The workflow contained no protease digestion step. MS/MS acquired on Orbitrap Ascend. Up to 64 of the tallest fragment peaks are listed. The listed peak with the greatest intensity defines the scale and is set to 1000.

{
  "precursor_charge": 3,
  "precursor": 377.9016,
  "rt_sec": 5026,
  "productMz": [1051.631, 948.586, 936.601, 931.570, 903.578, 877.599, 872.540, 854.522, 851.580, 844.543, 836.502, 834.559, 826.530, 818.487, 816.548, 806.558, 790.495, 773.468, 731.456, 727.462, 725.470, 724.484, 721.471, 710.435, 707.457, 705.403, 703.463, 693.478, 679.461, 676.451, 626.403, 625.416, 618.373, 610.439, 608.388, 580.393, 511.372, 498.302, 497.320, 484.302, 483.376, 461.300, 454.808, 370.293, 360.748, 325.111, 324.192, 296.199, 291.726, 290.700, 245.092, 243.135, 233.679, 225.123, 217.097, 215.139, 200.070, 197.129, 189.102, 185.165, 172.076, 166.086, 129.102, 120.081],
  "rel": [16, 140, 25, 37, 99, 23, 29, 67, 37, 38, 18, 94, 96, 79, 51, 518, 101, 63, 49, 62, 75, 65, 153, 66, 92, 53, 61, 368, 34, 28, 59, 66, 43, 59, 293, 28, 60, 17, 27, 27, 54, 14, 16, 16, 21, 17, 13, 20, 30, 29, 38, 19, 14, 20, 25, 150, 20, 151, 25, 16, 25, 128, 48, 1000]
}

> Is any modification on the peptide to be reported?
No modifications to list.

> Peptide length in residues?
9 residues in total.

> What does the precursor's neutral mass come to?
Evaluating 3 × (m/z − 1.00728) gives 1130.683 Da.

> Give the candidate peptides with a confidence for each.
ELVKRILNF (prob. 98%)

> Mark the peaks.
ion	m/z
y1	166.09
y6	790.50
b2	243.14
b5	626.40
y6-NH3	773.47
y7-NH3	872.54
b2-H2O	225.12
b3-H2O	324.19
b5-H2O	608.39
b6-H2O	721.47
b7-H2O	834.56
b8-H2O	948.59
a2	215.14
int RILN	497.32
int KRIL	511.37
immonium F	120.08

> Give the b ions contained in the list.
b2 and b5.

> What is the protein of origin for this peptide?
Protein DEK (DEK, P35659), residues 174 to 182.

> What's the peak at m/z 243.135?
You are looking at b2 at m/z 243.135, which corresponds to the first 2 residues (EL), charge 1+.

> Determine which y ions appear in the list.
y1 and y6.